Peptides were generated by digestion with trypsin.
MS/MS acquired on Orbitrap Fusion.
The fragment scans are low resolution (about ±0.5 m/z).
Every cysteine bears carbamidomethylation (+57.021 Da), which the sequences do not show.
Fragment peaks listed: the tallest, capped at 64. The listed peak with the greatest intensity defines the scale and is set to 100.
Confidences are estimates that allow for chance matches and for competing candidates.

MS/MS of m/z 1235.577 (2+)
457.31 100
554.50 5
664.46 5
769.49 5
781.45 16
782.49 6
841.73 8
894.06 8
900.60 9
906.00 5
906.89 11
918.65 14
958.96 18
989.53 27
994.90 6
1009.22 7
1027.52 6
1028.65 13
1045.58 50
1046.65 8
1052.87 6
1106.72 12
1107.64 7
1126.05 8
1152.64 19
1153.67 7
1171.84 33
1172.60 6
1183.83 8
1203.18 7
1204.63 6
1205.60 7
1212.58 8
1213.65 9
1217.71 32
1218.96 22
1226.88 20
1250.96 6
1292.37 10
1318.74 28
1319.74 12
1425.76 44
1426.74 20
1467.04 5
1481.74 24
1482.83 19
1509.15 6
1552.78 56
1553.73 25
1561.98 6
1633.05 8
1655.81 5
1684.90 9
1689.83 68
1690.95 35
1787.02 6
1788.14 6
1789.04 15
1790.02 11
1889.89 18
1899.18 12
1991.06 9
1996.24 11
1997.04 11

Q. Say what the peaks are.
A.
y4+	457.31
y9+	1045.58
y11+ +GD	1217.71
y12+ +T	1318.74
y13+ +Y	1481.74
y14+ +A	1552.78
y15+ +H	1689.83
y16+ +V	1789.04
y17+ +T	1889.89
y18+ +T	1991.06
y21++ +GYM	1171.84
b7+	781.45
b8+ +H	918.65
b9+ +A	989.53
b10+ +Y	1152.64
b13+ +TGD	1425.76
b15+ +QM	1684.90
y7-NH3+	769.49
y9-H2O+	1027.52
b6-H2O+	664.46
b8-H2O+	900.60
prec-H2O++	1226.88
b7+ isotope	782.49
y9+ isotope	1046.65
b10+ isotope	1153.67
y12+ isotope	1319.74
b13+ isotope	1426.74
y13+ isotope	1482.83
y15+ isotope	1690.95
y16+ isotope	1790.02

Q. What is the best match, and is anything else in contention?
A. KGYMTTVHAYTGDQMTLDGPQR (prob. 0.99)

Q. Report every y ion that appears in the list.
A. y4, y9, y11, y12, y13, y14, y15, y16, y17, y18 and y21.

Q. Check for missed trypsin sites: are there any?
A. 1; cleavage was missed after K1.

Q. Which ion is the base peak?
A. Peak at m/z 457.31, assigned y4+: the last 4 residues (GPQR), charge 1+.

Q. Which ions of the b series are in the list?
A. b7, b8, b9, b10, b13 and b15.